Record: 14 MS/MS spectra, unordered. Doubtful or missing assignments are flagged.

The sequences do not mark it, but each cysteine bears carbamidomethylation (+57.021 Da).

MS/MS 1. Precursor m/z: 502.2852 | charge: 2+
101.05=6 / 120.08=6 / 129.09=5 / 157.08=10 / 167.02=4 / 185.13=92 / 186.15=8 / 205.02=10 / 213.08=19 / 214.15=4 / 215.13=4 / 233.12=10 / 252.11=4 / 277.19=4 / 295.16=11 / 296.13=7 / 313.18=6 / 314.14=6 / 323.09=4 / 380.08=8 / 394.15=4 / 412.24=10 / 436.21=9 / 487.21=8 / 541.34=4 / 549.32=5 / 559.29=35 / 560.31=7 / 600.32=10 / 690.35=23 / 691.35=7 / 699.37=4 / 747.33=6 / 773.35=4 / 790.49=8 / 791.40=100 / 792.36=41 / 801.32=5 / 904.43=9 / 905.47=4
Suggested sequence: VITMFVQR[Label:13C(6)15N(4)] [99%]
Intensity explained: 75%
Assigned peaks: 120.08 Imm-F, 167.02 y1-H2O, 185.13 y1 or a2, 213.08 b2, 295.16 y2-H2O, 313.18 y2, 314.14 b3, 394.15 y3-H2O, 412.24 y3, 541.34 y4-H2O, 559.29 y4, 560.31 y4 isotope, 690.35 y5, 691.35 b6, 773.35 y6-H2O, 791.40 y6, 792.36 y6 isotope, 801.32 b7-H2O, 904.43 y7, 905.47 y7 isotope

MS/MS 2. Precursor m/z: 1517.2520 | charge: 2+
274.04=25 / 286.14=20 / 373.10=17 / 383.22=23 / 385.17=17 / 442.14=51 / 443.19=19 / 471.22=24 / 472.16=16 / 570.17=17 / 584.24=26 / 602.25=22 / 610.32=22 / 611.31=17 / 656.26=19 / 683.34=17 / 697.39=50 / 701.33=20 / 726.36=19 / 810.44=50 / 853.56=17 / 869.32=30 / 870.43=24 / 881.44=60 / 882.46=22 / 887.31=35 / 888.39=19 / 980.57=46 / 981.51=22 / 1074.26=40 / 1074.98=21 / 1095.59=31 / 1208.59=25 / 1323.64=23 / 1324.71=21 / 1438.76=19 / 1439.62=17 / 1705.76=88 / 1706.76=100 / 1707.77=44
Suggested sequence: not identified

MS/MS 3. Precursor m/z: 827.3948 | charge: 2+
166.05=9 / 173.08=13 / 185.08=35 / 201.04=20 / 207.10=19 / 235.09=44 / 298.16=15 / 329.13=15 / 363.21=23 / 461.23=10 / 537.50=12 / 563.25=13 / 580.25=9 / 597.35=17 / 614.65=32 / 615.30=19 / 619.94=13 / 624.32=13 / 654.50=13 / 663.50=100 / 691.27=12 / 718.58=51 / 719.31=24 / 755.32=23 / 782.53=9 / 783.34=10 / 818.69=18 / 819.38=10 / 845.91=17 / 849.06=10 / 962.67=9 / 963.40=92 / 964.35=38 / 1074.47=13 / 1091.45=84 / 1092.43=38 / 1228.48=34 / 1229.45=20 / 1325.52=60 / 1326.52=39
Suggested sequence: AEQPHQHAMYYLR[Label:13C(6)15N(4)] [99%]
Intensity explained: 70%
Assigned peaks: 173.08 a2, 185.08 y1, 201.04 b2, 298.16 y2, 329.13 b3, 461.23 y3, 563.25 b5, 597.35 b10++, 614.65 y9++, 624.32 y4, 663.50 y10++, 691.27 b6, 755.32 y5, 963.40 y7, 964.35 y7 isotope, 1074.47 y8-NH3, 1091.45 y8, 1092.43 y8 isotope, 1228.48 y9, 1229.45 y9 isotope, 1325.52 y10, 1326.52 y10 isotope

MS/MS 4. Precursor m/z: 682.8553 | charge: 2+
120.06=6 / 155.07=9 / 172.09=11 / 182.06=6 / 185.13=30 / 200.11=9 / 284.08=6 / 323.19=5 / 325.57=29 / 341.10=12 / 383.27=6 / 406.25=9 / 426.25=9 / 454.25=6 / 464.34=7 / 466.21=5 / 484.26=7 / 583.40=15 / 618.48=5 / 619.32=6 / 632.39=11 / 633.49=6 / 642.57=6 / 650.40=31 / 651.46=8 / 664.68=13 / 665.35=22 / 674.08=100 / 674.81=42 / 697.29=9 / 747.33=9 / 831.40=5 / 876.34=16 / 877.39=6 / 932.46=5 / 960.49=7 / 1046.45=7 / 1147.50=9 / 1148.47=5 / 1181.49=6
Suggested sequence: QATGIEDGELR[Label:13C(6)15N(4)]R[Label:13C(6)15N(4)] [99%]
Intensity explained: 68%
Assigned peaks: 172.09 a2, 182.06 b2-H2O, 185.13 y1, 200.11 b2, 284.08 b3-NH3, 341.10 b4-NH3, 383.27 y6++, 454.25 b5-NH3, 464.34 y3, 583.40 y10++ or b6-NH3, 632.39 y5-H2O, 650.40 y5, 651.46 y5 isotope, 674.08 prec-H2O++, 674.81 prec-NH3++, 697.29 b7-H2O, 747.33 y6-H2O, 876.34 y7-H2O, 1046.45 y9-H2O, 1147.50 y10-H2O, 1148.47 y10-H2O isotope

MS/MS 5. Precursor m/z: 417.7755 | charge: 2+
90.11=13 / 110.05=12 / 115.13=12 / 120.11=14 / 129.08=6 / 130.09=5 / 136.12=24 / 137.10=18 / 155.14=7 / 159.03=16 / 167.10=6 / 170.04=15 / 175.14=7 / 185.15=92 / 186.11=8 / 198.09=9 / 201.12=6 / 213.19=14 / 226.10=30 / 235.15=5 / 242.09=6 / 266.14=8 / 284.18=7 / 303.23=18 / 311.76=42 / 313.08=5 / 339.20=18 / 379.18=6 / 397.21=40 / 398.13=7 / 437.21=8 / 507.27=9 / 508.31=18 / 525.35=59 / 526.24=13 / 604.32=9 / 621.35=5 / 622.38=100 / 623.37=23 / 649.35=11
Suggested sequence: LVPQLVR[Label:13C(6)15N(4)] [99%]
Intensity explained: 59%
Assigned peaks: 167.10 y1-H2O, 185.15 y1 or a2, 213.19 b2, 266.14 y2-H2O, 284.18 y2, 311.76 y5++, 397.21 y3, 398.13 y3 isotope, 508.31 y4-NH3, 525.35 y4, 526.24 y4 isotope, 622.38 y5, 623.37 y5 isotope

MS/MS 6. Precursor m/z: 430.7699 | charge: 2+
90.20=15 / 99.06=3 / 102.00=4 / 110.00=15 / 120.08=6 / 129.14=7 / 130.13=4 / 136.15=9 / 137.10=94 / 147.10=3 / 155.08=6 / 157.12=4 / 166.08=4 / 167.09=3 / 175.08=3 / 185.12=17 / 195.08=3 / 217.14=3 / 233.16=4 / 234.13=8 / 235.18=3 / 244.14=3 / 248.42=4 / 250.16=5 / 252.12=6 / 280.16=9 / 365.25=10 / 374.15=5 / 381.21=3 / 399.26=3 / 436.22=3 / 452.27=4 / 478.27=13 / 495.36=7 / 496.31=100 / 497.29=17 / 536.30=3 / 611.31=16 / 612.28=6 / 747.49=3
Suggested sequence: LK[Label:13C(6)15N(2)]DPTLR[Label:13C(6)15N(4)] [99%]
Intensity explained: 47%
Assigned peaks: 185.12 y1, 233.16 b2-NH3, 250.16 b2, 280.16 y2-H2O, 365.25 b3, 381.21 y3-H2O, 399.26 y3, 478.27 y4-H2O, 496.31 y4, 497.29 y4 isotope, 611.31 y5, 612.28 y5 isotope, 747.49 y6

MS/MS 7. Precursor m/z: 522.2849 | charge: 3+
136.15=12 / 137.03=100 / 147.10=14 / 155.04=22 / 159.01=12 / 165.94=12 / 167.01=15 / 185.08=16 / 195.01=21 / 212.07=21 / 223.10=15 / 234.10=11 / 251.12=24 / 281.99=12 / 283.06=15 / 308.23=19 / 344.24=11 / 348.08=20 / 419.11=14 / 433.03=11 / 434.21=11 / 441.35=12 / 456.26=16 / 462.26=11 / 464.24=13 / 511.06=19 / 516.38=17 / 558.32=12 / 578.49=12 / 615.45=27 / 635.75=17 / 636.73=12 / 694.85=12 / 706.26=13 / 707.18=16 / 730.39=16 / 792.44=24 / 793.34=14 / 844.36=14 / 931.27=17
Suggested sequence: SAK[Label:13C(6)15N(2)]PGQEEDGPLK[Label:13C(6)15N(2)]GK[Label:13C(6)15N(2)] [99%]
Intensity explained: 45%
Assigned peaks: 137.03 y1-H2O, 155.04 y1, 159.01 b2, 195.01 y2-NH3, 212.07 y2, 308.23 y6++, 348.08 y3, 516.38 prec-H2O+++, 558.32 y5, 615.45 y6, 635.75 y12++, 706.26 b7, 730.39 y7

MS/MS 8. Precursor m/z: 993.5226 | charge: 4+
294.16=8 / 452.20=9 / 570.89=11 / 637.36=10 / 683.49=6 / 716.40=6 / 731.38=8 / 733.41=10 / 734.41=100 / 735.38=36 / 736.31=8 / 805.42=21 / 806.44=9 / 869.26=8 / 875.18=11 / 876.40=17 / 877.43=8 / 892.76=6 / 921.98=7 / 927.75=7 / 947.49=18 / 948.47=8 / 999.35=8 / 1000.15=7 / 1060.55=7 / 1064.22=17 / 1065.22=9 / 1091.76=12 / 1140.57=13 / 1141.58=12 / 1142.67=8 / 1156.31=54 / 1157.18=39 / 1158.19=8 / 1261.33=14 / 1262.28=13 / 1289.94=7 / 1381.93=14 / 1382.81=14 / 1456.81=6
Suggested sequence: not identified

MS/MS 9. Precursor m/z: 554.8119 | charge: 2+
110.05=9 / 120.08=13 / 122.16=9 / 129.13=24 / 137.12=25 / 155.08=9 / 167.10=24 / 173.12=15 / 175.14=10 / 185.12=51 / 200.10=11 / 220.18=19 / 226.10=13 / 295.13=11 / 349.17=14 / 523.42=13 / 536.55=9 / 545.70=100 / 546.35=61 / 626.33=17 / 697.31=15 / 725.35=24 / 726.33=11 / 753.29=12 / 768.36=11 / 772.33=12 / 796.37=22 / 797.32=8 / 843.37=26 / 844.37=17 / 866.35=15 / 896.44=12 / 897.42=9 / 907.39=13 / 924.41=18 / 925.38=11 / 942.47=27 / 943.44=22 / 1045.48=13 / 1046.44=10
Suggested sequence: R[Label:13C(6)15N(4)]VAAMSVAQR[Label:13C(6)15N(4)] [99%]
Intensity explained: 54%
Assigned peaks: 167.10 y1-H2O, 185.12 y1, 295.13 y2-H2O, 545.70 prec-H2O++, 626.33 b6, 725.35 b7, 726.33 b7 isotope, 768.36 a8, 772.33 y7, 796.37 b8, 797.32 b8 isotope, 843.37 y8, 844.37 y8 isotope, 896.44 a9, 907.39 b9-NH3, 924.41 b9, 925.38 b9 isotope, 942.47 y9

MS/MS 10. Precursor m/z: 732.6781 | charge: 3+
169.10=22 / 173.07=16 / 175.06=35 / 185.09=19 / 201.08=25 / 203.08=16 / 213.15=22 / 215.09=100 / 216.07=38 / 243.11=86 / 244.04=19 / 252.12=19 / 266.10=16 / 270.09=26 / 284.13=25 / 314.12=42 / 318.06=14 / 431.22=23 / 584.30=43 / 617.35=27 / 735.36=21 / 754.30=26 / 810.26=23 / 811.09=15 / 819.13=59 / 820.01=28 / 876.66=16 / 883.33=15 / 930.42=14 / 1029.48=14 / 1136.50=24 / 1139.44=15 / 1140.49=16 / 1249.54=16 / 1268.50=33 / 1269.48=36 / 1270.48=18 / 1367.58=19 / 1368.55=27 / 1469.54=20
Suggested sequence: IEAMDPATVEQQEHWFEK[Label:13C(6)15N(2)] [99%]
Intensity explained: 50%
Assigned peaks: 215.09 a2, 243.11 b2, 266.10 y2-H2O, 284.13 y2, 314.12 b3, 431.22 y3, 584.30 b11-H2O++, 617.35 y4, 754.30 y5, 819.13 y13++, 876.66 y14++, 883.33 y6 or b15++, 1139.44 y8, 1268.50 y9, 1367.58 y10

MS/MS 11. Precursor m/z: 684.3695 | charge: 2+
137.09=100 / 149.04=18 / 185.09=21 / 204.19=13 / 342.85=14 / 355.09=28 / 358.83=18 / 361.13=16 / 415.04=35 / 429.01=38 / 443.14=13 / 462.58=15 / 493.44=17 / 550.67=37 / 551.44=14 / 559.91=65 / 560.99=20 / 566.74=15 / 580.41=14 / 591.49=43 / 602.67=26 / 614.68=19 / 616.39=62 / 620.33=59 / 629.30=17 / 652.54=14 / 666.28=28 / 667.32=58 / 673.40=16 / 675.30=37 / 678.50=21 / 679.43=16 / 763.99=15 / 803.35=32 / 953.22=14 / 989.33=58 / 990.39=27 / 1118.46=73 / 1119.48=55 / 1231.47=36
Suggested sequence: K[Label:13C(6)15N(2)]IEGEK[Label:13C(6)15N(2)]HDMVR[Label:13C(6)15N(4)] [99%]
Intensity explained: 49%
Assigned peaks: 185.09 y1, 361.13 b3-H2O, 415.04 y3, 559.91 y9++, 616.39 y10++, 667.32 y5, 673.40 a6, 675.30 prec-H2O++, 803.35 y6, 953.22 b8, 989.33 y8, 990.39 y8 isotope, 1118.46 y9, 1119.48 y9 isotope, 1231.47 y10

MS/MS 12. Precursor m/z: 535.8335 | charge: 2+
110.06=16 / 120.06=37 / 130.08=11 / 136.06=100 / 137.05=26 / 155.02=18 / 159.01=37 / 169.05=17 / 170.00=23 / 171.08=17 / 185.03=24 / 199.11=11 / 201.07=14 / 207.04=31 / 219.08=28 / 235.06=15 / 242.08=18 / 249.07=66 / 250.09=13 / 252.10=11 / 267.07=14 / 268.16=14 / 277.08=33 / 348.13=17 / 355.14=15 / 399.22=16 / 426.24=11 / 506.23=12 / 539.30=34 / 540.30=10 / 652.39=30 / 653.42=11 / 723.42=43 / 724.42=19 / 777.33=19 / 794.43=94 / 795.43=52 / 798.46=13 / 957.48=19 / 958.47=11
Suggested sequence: LYAAIIQLR[Label:13C(6)15N(4)] [99%]
Intensity explained: 56%
Assigned peaks: 136.06 Imm-Y, 185.03 y1, 249.07 a2, 277.08 b2, 348.13 b3, 426.24 y3, 539.30 y4, 540.30 y4 isotope, 652.39 y5, 653.42 y5 isotope, 723.42 y6, 724.42 y6 isotope, 794.43 y7, 795.43 y7 isotope, 957.48 y8, 958.47 y8 isotope

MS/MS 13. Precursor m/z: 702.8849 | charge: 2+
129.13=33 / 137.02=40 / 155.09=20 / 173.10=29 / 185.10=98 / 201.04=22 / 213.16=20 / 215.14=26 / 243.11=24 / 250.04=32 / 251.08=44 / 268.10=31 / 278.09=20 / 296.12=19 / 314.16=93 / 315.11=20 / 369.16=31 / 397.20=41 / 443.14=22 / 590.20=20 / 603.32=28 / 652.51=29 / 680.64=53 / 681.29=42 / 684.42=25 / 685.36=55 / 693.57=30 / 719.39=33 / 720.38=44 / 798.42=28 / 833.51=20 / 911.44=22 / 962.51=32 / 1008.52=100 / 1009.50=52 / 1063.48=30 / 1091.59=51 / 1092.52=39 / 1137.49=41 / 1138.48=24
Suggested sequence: TR[Label:13C(6)15N(4)]EPLILEEER[Label:13C(6)15N(4)] [99%]
Intensity explained: 68%
Assigned peaks: 185.10 y1, 250.04 b2-H2O, 251.08 b2-NH3, 268.10 b2, 296.12 y2-H2O, 314.16 y2, 369.16 a3, 397.20 b3, 443.14 y3, 590.20 b5-NH3, 652.51 y10++, 685.36 y5, 693.57 prec-H2O++, 720.38 b6, 798.42 y6, 833.51 b7, 911.44 y7, 962.51 b8, 1008.52 y8, 1009.50 y8 isotope, 1091.59 b9, 1092.52 b9 isotope, 1137.49 y9, 1138.48 y9 isotope

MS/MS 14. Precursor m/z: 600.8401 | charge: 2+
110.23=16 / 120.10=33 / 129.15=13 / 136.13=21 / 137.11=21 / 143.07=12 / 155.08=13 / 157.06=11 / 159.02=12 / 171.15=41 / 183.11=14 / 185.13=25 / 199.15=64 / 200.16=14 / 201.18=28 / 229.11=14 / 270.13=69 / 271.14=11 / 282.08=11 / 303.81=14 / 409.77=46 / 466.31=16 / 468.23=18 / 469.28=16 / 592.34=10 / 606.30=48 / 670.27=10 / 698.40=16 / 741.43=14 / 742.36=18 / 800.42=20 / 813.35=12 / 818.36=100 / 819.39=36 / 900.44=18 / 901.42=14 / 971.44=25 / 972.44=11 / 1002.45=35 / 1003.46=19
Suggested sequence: VVALPDHLGNR[Label:13C(6)15N(4)] [99%]
Intensity explained: 58%
Assigned peaks: 171.15 a2, 185.13 y1, 199.15 b2, 270.13 b3, 282.08 y2-NH3, 303.81 y5++, 409.77 y7++, 466.31 y8++, 469.28 y4, 606.30 y5, 800.42 y7-H2O, 818.36 y7, 819.39 y7 isotope, 1002.45 y9, 1003.46 y9 isotope

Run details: Sample source (organism): Homo sapiens. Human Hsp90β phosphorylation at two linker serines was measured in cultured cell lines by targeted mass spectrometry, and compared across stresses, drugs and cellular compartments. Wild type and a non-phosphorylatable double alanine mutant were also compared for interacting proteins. For these measurements the instrument was Orbitrap Fusion. Fragments were measured at unit resolution, so match them within 0.5 m/z.